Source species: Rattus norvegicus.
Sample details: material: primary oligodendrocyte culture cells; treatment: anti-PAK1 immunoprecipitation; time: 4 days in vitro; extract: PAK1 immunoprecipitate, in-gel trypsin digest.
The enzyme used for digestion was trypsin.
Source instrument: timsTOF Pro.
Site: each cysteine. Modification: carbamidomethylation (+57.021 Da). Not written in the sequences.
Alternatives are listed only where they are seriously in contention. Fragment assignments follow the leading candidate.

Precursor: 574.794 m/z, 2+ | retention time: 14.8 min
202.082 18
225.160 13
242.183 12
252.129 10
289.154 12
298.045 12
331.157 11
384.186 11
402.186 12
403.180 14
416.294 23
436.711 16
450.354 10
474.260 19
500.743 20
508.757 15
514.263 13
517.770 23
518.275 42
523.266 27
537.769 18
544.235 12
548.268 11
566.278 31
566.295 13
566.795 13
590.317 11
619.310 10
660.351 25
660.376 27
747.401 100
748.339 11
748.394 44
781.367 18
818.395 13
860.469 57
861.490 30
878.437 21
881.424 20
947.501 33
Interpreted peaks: 416.294 -> y3 +LRK, 660.376 -> y5 +DE, 747.401 -> y6 +S, 860.469 -> y7 +L, 947.501 -> y8 +S, 474.260 -> y8^2, 517.770 -> y9^2 +S, 202.082 -> b2 +NS, 384.186 -> b4-H2O, 566.278 -> precursor-NH3^2, 403.180 -> int. SLSD
ID: NSSLSDELRK
Conf.: 99%
Mods: none
Protein match: ARF GTPase-activating protein GIT1 (Git1, Q9Z272)
Taxon: Rattus norvegicus
Neutral mass: 1147.573 Da
Specificity: one end was not made by the enzyme